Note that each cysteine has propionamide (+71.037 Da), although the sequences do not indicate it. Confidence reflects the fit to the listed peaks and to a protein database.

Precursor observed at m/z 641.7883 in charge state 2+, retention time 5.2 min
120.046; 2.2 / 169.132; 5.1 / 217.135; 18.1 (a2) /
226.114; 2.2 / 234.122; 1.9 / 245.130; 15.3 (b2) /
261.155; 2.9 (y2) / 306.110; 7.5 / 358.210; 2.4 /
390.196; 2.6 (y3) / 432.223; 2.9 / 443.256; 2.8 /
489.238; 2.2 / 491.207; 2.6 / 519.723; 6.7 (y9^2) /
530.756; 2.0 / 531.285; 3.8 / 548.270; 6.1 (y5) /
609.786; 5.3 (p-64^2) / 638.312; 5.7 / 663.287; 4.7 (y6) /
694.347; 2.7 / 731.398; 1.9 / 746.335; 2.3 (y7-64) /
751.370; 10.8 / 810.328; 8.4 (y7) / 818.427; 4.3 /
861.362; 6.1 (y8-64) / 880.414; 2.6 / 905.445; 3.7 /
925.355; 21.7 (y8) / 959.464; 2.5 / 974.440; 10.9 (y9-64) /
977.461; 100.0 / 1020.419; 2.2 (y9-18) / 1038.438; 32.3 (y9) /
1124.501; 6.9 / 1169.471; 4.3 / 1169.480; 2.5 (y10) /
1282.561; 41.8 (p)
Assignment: LMLDM[+15.9949]DGTENK
Estimated confidence: 0.99
Alternatives: n/a
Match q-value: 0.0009 | Protein match: phosphopyruvate hydratase (eno1a, A0A8C4I1K9) | Order taken from the database: G7-T8, N10-K11

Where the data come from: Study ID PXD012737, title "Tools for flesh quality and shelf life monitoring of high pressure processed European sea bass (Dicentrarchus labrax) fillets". Origin (species): Dicentrarchus labrax. The study tests how high pressure processing (600 MPa, 25 °C, 5 min) affects the quality and shelf life of European sea bass fillets stored at 2 °C, compared with unprocessed control fillets. Label-free SWATH-MS proteomics was run on pooled myofibrillar and sarcoplasmic protein extracts from control and processed fillets after short-term and long-term storage. Sample details: run type: pooled QC. Proteins were cut into peptides with trypsin. Instrument used: TripleTOF 5600.